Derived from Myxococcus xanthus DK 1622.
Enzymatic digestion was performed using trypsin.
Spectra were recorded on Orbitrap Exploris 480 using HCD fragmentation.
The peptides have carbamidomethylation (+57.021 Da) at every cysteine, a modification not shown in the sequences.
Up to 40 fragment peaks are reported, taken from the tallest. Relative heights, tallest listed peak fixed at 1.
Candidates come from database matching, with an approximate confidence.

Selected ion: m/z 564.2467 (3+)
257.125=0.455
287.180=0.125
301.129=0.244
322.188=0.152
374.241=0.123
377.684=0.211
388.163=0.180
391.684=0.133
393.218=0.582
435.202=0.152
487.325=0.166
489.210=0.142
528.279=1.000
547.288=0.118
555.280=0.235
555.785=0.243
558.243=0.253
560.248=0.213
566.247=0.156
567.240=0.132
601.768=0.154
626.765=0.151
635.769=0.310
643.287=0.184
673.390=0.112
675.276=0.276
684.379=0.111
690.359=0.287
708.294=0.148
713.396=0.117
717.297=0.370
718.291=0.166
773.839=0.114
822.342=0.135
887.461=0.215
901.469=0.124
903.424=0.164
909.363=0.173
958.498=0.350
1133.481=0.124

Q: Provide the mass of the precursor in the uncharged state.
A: 1689.718 Da [(m/z − 1.00728) × 3].

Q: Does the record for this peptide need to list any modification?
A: No.

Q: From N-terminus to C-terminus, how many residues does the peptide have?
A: Its length is 15 residues.

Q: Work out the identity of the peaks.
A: {"y2": 257.125, "y12^2": 717.297, "y11^2": 635.769, "y6": 675.276, "parent-H2O^3": 558.243, "YH internal": 301.129, "y5": 560.248, "b12-H2O^2": 643.287, "y3": 388.163, "y8": 909.363, "b10^2": 566.247, "b11^2": 601.768, "b8^2": 435.202, "y11-H2O^2": 626.765, "y12-H2O^2": 708.294, "y4": 489.210, "y7": 822.342, "b7^2": 391.684, "y10^2": 567.240, "y10": 1133.481, "y13^2": 773.839}

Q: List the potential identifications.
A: GSIYHSHSFDATMTH (prob. 0.99)

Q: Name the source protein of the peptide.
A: 2-oxoisovalerate dehydrogenase complex, E1 component, beta subunit (MXAN_4565, Q1D3P0), residues 117 to 131.

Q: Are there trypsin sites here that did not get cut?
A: None present.

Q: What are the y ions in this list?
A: y2, y3, y4, y5, y6, y7, y8, y10, y11, y12 and y13.